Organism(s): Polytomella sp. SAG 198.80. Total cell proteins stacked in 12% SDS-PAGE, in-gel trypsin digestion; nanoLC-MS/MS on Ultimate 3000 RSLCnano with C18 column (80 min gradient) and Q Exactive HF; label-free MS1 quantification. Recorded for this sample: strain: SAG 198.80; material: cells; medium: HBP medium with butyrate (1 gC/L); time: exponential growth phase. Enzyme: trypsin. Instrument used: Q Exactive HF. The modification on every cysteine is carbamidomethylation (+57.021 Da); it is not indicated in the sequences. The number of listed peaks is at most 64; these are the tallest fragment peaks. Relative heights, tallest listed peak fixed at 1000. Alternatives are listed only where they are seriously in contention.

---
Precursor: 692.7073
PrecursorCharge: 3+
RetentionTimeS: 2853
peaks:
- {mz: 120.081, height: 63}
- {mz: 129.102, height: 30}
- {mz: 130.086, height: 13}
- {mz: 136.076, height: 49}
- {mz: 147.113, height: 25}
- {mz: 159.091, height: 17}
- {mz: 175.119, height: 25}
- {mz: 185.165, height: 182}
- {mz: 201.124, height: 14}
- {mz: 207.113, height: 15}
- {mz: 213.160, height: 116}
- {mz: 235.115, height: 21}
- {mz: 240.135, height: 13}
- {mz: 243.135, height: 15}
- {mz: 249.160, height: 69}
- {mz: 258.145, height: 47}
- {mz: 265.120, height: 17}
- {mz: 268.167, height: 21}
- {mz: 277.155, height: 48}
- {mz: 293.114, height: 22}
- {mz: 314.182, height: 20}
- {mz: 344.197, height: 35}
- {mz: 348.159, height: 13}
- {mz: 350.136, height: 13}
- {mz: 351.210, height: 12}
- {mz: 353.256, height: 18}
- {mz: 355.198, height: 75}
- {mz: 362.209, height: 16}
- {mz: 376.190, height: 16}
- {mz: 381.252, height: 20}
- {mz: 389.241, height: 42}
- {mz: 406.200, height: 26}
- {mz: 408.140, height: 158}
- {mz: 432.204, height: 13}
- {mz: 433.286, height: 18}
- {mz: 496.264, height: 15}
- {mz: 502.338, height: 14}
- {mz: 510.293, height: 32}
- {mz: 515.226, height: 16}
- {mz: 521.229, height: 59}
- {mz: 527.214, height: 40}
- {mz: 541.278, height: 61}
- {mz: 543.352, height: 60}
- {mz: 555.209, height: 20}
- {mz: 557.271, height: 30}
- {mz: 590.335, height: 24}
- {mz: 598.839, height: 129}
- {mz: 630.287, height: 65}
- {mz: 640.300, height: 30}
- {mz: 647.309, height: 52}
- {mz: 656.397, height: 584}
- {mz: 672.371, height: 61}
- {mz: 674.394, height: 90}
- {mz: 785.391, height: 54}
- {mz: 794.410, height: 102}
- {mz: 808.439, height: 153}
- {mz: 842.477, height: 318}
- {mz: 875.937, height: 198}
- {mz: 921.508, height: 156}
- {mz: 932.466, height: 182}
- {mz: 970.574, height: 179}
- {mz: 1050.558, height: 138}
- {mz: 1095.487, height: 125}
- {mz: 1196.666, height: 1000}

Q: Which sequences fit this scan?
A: VIIYEDFPEKWPGLIEK
Estimated probability: 99%

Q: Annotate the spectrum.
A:
F immonium 120.08
y1-H2O+ 129.10
y1-NH3+ 130.09
Y immonium 136.08
y1+ 147.11
W immonium 159.09
a2+ 185.17
b2+ 213.16
int(IE) 243.14
int(IY-CO) 249.16
y2-H2O+ 258.15
int(YE-CO) 265.12
int(PGL) 268.17
int(IY) 277.16
int(YE) 293.11
int(PEK) 355.20
int(PGLI) 381.25
y3+ 389.24
int(IYE) 406.20
int(YED) 408.14
int(PGLIE) 510.29
int(PEKW) 541.28
int(YEDF) 555.21
y10++ 598.84
y6+ 656.40
y11++ 672.37
y13++ 794.41
y7+ 842.48
y14++ 875.94
y8+ 970.57
y10+ 1196.67

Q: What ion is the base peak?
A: mz=1196.666; ion=y10+; description=the last 10 residues (PEKWPGLIEK), charge 1+